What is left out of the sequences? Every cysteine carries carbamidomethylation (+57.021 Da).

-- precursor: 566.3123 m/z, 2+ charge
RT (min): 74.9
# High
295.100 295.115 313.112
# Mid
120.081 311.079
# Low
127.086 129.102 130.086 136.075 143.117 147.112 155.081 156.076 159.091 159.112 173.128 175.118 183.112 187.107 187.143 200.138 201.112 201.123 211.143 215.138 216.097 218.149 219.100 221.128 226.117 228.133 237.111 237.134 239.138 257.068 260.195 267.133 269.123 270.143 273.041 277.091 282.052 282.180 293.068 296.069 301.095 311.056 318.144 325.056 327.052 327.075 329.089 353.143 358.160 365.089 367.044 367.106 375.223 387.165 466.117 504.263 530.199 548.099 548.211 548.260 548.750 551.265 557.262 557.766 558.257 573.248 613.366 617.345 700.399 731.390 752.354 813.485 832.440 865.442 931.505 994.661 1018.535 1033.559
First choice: LSVTNLEDLK [fairly high, 90%]
Modifications: none
Formula: C49H86N12O18
Monoisotopic mass: 1130.6183 Da
Precursor error: -7.3 ppm
Share of listed intensity explained: 13%
Backbone bonds with an ion: 9 of 9
Neutral mass: 1130.610 Da
Stretches of unproven order: none
Fragment matches: y1 +K = 147.112; y2 +L = 260.195; y3 +D = 375.223; y4 +E = 504.263; y5 +L = 617.345; y6 +N = 731.390; y7 +T = 832.440; y8 +V = 931.505; y9 +S = 1018.535; b2 +LS = 201.123; y1-18 = 129.102; y1-17 = 130.086; b2-18 = 183.112; b3-18 = 282.180; a2 = 173.128

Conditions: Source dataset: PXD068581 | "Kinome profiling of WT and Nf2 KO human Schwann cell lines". The sample analysed here came from Homo sapiens. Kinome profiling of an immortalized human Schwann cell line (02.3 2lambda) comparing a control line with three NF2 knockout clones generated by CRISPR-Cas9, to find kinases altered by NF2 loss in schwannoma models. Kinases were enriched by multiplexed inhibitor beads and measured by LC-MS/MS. Cell lysates (1 mg protein) enriched on multiplexed kinase inhibitor beads (MIB), eluted, reduced, alkylated, trypsin digested, desalted; nanoLC C18 120-min gradient, Orbitrap data-dependent HCD MS/MS. Conditions of this sample: strain: hTERT ipn02.3 2lambda Schwann cell line; material: cultured Schwann cells; genotype: NF2 knockout; clone: NF2 knockout clone 3; medium: DMEM with 10% fetal bovine serum; extract: multiplexed kinase inhibitor bead (MIB) enrichment. The digestion used trypsin. For these measurements the instrument was Q Exactive HF and fragmentation was done by HCD.